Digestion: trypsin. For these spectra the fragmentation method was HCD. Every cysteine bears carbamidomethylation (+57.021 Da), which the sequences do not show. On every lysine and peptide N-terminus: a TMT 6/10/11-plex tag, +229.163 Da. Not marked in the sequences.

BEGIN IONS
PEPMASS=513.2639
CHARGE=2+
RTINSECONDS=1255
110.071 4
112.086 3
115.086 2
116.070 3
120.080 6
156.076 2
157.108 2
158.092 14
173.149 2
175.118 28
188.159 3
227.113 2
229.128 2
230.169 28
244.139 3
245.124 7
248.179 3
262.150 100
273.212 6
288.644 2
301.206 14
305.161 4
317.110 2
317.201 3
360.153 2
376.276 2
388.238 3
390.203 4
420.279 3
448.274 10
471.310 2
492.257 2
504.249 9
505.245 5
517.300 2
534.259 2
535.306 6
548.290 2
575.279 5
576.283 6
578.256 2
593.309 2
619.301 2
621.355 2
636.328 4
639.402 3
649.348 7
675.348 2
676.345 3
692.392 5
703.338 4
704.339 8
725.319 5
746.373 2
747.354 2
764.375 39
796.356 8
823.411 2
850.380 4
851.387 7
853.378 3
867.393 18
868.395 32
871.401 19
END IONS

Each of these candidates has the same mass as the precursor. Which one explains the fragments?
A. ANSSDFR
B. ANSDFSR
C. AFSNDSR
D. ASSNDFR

C

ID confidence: confident, 99%
Peaks accounted for: y1 = 175.118, y2 = 262.150, y5 = 578.256, y6 = 725.319, b1 = 301.206, b2 = 448.274, b3 = 535.306, b4 = 649.348, b5 = 764.375, y1-H2O = 157.108, y1-NH3 = 158.092, y2-H2O = 244.139, y2-NH3 = 245.124, y3-NH3 = 360.153, b3-H2O = 517.300, b5-NH3 = 747.354, a1 = 273.212, a2 = 420.279, a4 = 621.355, internal-SND = 317.110, Imm-R-NH3 = 112.086, Imm-F = 120.080, intact tag = 230.169